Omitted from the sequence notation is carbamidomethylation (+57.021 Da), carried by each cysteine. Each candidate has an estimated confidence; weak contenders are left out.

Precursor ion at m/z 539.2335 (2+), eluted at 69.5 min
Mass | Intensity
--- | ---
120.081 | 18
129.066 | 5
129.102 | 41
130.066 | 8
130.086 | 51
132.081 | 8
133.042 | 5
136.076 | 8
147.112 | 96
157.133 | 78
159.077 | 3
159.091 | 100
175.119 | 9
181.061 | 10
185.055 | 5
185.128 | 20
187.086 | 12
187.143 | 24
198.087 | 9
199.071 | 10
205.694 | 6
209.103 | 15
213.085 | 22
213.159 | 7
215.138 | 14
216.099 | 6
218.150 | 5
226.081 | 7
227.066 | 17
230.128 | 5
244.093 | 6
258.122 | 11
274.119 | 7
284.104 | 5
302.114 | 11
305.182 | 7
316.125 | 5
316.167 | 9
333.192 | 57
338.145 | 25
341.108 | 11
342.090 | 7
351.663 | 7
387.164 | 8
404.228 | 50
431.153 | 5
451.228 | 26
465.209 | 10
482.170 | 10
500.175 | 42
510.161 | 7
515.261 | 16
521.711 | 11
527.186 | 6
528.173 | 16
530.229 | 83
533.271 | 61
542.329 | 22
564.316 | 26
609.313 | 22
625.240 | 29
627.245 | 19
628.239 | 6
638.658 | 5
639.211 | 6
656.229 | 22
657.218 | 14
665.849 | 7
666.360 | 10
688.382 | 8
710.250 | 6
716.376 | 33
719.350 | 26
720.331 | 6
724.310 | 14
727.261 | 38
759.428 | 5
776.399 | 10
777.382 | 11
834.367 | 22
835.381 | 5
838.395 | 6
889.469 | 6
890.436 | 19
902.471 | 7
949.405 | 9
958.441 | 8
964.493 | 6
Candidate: QDDWEAWK [very high]
PTMs: none
Chemical formula: C49H64N12O16
Precursor error: -3.6 ppm
Explained intensity: 51%
Bonds covered: 7 of 7
Observed mass: 1076.452 Da
Specificity: one end was not made by the enzyme
Order not fixed by the main ion series: none
Peak labels: 129.102 -> y1-H2O, 130.086 -> y1-NH3, 147.112 -> y1, 159.091 -> immonium W, 216.099 -> a2, 226.081 -> b2-H2O, 227.066 -> b2-NH3, 230.128 -> int AW-CO, 244.093 -> b2, 258.122 -> int AW, 274.119 -> int DW-CO, 302.114 -> int DW, 316.167 -> y2-NH3, 333.192 -> y2, 341.108 -> b3-H2O, 342.090 -> b3-NH3, 351.663 -> y5-NH3^2+, 387.164 -> int WEA, 404.228 -> y3, 431.153 -> int DWE, 515.261 -> y4-H2O, 527.186 -> b4-H2O, 528.173 -> b4-NH3, 530.229 -> prec-H2O^2+, 533.271 -> y4, 656.229 -> b5-H2O, 657.218 -> b5-NH3, 719.350 -> y5, 727.261 -> b6-H2O, 949.405 -> y7

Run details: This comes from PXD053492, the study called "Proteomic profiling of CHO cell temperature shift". The analysed material came from Cricetulus griseus. Experimental condition: strain: CHO-K1 (monoclonal antibody producing); material: cells; medium: SFM-II; treatment: temperature shift to 31 °C. Digestion was done with trypsin. For these measurements the instrument was Orbitrap Eclipse and fragmentation was done by HCD.